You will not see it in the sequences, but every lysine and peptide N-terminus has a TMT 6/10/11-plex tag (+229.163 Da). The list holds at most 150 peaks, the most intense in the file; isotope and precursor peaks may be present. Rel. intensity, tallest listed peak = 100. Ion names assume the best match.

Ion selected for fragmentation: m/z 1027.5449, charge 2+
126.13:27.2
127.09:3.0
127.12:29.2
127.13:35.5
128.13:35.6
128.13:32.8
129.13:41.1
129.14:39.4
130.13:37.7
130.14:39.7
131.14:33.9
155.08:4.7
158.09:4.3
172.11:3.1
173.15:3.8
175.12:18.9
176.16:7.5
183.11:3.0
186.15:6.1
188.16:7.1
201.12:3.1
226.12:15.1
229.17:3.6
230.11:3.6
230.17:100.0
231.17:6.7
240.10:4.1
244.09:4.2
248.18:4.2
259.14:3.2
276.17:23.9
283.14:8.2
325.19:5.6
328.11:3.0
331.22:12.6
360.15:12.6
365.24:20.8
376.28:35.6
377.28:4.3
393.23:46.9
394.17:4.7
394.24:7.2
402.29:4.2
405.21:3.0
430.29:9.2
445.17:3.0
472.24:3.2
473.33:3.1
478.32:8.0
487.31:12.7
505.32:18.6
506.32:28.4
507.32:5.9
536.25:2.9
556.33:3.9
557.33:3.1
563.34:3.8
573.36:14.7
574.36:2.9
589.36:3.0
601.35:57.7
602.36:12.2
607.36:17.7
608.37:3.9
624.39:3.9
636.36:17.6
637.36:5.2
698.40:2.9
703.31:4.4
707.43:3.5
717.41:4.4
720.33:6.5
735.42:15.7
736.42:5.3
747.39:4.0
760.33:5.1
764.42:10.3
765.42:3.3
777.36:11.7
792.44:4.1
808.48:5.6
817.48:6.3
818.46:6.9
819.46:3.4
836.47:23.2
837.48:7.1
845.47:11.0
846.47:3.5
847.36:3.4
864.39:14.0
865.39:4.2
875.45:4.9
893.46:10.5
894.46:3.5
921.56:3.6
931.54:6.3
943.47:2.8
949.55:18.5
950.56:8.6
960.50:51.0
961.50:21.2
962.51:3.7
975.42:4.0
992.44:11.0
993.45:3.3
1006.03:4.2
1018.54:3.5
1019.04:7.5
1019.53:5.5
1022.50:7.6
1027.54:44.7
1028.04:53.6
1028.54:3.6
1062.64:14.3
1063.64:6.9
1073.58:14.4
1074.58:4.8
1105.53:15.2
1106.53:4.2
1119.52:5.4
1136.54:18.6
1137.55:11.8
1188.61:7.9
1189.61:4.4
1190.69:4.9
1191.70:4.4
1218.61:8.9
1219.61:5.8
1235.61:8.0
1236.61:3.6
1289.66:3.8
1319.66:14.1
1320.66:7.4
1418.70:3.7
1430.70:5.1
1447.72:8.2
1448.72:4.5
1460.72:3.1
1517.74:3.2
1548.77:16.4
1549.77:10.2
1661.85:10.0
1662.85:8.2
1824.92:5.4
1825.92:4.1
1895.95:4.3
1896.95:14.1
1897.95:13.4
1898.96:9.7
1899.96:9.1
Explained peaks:
175.12,y1
276.17,y2
405.21,y3
536.25,y4
720.33,y6
777.36,y7
864.39,y8
992.44,y9
1105.53,y10
1218.61,y11
1319.66,y12
1447.72,y13
1548.77,y14
1661.85,y15
393.23,b1
506.32,b2
607.36,b3
735.42,b4
836.47,b5
949.55,b6
1062.64,b7
1190.69,b8
158.09,y1-NH3
259.14,y2-NH3
703.31,y6-NH3
760.33,y7-NH3
847.36,y8-NH3
975.42,y9-NH3
1430.70,y13-NH3
589.36,b3-H2O
717.41,b4-H2O
818.46,b5-H2O
931.54,b6-H2O
365.24,a1
478.32,a2
707.43,a4
808.48,a5
921.56,a6
1018.54,precursor-H2O^2
1019.04,precursor-NH3^2
1027.54,precursor^2
445.17,int(PSME)
230.17,tag ion
126.13,tag reporter
127.12,tag reporter
127.13,tag reporter
128.13,tag reporter
128.13,tag reporter
129.13,tag reporter
129.14,tag reporter
130.13,tag reporter
130.14,tag reporter
131.14,tag reporter
231.17,tag ion+i
394.24,b1+i
507.32,b2+i
608.37,b3+i
736.42,b4+i
819.46,b5-H2O+i
837.48,b5+i
865.39,y8+i
950.56,b6+i
993.45,y9+i
1019.53,precursor-NH3^2+i
1028.04,precursor^2+i
1028.54,precursor^2+2i
1063.64,b7+i
1106.53,y10+i
1191.70,b8+i
1219.61,y11+i
1320.66,y12+i
1448.72,y13+i
1549.77,y14+i
1662.85,y15+i
Hits:
#1 YLTQTLLQSGPSMETR (99%)
Modifications: only the fixed ones
Molecular formula: C86[13C]4H149N22[15N]O29S
Intensity explained: 63%
Backbone bonds with an ion: 14 of 15
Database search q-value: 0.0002
Taxon: Drosophila melanogaster
Measured neutral mass: 2053.075 Da

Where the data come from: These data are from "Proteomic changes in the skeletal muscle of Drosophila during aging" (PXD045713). The sample is from Drosophila melanogaster. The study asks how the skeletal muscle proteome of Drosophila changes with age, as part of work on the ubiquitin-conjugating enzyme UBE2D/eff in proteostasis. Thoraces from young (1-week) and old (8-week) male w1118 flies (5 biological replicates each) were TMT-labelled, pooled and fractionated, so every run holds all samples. Experimental condition: run type: fraction series; strain: w1118; material: thorax (skeletal muscle), male; mixed conditions: age 1 week and 8 weeks; fraction: 9. Proteins were proteolysed with trypsin. Fragmentation: HCD; instrument: Orbitrap Fusion.